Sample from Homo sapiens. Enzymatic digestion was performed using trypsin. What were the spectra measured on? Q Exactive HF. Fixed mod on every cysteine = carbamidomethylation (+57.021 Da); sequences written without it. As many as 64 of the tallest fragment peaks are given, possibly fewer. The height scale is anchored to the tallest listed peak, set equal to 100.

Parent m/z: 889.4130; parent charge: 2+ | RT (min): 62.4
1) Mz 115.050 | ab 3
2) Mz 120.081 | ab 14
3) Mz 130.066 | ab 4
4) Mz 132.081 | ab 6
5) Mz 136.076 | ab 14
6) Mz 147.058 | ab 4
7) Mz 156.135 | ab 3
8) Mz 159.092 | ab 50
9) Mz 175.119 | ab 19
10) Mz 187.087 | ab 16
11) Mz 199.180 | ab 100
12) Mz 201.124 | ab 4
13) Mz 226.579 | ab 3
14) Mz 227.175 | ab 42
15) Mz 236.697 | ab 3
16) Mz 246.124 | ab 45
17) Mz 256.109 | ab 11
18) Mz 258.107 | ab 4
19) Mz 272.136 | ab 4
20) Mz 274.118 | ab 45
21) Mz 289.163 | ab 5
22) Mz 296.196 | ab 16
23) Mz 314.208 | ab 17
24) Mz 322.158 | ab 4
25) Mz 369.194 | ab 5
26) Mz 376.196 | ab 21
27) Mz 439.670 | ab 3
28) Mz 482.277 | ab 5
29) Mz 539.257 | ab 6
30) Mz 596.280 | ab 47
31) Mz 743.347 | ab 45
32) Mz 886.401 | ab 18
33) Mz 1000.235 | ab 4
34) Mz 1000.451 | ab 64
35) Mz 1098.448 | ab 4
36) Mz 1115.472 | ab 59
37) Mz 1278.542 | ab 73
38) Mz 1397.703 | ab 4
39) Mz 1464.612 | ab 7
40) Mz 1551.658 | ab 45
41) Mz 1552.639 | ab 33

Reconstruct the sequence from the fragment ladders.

The precursor sits at m/z 889.4130 with charge 2+, so the neutral mass is 1776.811 Da.

y series | from C-terminus | start H2O + H+ (19.018):
y1 175.119: +156.101 = R
y2 289.163: +114.044 = N
y3 376.196: +87.033 = S
y4 539.257: +163.061 = Y
y5 596.280: +57.023 = G
y6 743.347: +147.067 = F
y7 886.401: +143.054 = E(+14.02)
y8 1000.451: +114.050 = N
y9 1115.472: +115.021 = D
y10 1278.542: +163.070 = Y
y11 1464.612: +186.070 = W
y12 1551.658: +87.046 = S
Final y -> MH+: 226.16 = possibly L/I + L/I

b series, N-terminal end first, starting from the mass of a proton (1.007):
b2 227.175: +226.168 = possibly L/I + L/I
b3 314.208: +87.033 = S

Reading, N- to C-terminus: (226.168 Da)SWYDNE(+14.02)FGYSNR (unresolved stretches are given as masses).

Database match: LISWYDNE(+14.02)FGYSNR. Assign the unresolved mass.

- LI: calculated 226.168, observed 226.168
Total: 1776.811 Da calculated, 1776.811 Da from the precursor.

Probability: 0.90
Peak annotations:
- 175.12: y1+
- 289.16: y2+
- 376.20: y3+
- 539.26: y4+
- 596.28: y5+
- 743.35: y6+
- 886.40: y7+
- 1000.45: y8+
- 1115.47: y9+
- 1278.54: y10+
- 1464.61: y11+
- 1551.66: y12+
- 227.18: b2+
- 314.21: b3+
- 272.14: y2-NH3+
- 1098.45: y9-NH3+
- 296.20: b3-H2O+
- 482.28: b4-H2O+
- 199.18: a2+
- 201.12: int. IS
- 246.12: int. SW-CO
- 256.11: int. SW-H2O
- 258.11: int. NE(+14.02)
- 274.12: int. SW
- 120.08: imm F
- 136.08: imm Y
- 159.09: imm W